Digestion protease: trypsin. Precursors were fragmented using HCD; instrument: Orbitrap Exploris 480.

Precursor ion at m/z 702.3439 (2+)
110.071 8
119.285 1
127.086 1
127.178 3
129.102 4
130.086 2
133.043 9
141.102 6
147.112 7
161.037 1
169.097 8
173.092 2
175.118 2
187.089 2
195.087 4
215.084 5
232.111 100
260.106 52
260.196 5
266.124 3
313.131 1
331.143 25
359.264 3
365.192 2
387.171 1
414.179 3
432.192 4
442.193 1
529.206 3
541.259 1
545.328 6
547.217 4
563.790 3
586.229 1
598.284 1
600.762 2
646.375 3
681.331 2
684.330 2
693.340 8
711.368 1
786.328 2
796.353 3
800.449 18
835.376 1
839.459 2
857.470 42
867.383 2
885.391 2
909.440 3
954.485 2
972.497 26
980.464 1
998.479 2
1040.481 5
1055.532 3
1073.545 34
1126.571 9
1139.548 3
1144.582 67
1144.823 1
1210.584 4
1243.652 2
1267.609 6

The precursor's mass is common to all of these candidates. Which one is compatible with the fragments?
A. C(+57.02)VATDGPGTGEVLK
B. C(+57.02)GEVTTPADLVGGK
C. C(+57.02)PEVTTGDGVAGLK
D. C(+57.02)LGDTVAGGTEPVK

Choice A (C(+57.02)VATDGPGTGEVLK).

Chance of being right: 99%
Peaks accounted for:
232.111  a2
1144.582  y12
260.106  b2
857.470  y9
1073.545  y11
972.497  y10
331.143  b3
800.449  y8
133.043  a1
1126.571  y12-H2O
693.340  precursor-H2O(2+)
147.112  y1
545.328  y5
260.196  y2
432.192  b4
129.102  y1-H2O
547.217  b5
563.790  y12-H2O(2+)
1055.532  y11-H2O
529.206  b5-H2O
646.375  y6
414.179  b4-H2O
359.264  y3
173.092  AT internal
130.086  y1-NH3
1243.652  y13
839.459  y9-H2O
954.485  y10-H2O
586.229  b6-H2O
313.131  b3-H2O
541.259  PGTGEV internal
442.193  PGTGE internal
Probable co-eluting peptide: HGAVMIDNSSAFR, charge 2, m/z 702.84; its peaks: y1 175.118, b2 195.087, b3 266.124, b4 365.192, y6 681.331, y7 796.353, y8 909.440, y9 1040.481, y10 1139.548, y11 1210.584, y12 1267.609